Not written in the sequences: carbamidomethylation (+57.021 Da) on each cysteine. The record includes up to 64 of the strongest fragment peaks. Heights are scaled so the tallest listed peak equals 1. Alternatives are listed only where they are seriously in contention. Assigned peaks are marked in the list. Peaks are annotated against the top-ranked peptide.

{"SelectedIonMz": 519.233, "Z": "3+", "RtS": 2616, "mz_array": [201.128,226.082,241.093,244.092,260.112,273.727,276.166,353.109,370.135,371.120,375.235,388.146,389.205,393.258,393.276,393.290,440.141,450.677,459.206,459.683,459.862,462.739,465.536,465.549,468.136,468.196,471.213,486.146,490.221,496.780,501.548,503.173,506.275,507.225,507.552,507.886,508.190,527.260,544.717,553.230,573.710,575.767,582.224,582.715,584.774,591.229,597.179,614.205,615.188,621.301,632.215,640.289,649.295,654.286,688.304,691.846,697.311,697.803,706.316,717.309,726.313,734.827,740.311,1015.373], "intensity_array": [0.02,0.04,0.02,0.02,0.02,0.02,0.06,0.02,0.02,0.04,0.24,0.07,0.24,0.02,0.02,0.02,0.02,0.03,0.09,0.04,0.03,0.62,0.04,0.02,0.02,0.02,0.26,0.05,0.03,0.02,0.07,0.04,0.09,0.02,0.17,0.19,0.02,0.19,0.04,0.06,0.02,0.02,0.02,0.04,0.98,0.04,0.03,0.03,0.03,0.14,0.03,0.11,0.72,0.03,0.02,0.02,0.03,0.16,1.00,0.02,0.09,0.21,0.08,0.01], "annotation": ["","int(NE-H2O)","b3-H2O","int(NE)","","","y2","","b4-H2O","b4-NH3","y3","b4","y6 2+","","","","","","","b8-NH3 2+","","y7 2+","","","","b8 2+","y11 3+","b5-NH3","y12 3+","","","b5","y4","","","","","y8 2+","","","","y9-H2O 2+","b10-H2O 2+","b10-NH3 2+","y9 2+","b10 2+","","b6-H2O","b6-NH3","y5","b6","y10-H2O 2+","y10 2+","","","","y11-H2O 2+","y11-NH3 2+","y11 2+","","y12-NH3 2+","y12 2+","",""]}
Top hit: SGNEDEFRDMVTR
Estimated confidence: very high, 99%
Mods: none; Calculated monoisotopic mass: 1554.6733 Da; Intensity explained: 83%; Cleavages seen: 11 of 12; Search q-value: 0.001; Observed mass: 1554.677 Da; Order not fixed by the main ion series: T12-R13

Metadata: Material from Mus musculus was analysed. Urine exosomes isolated by differential ultracentrifugation, DTT-treated, urea-denatured, reduced, alkylated, trypsin digested, C18 cleanup; nano-HPLC coupled to LTQ XL Orbitrap, CID top3, label-free quantitation, triplicate runs. Conditions of this sample: genotype: humanized sickle cell disease (Townes); material: urinary exosomes. Proteolysis: trypsin. Note that fragmentation was by CID.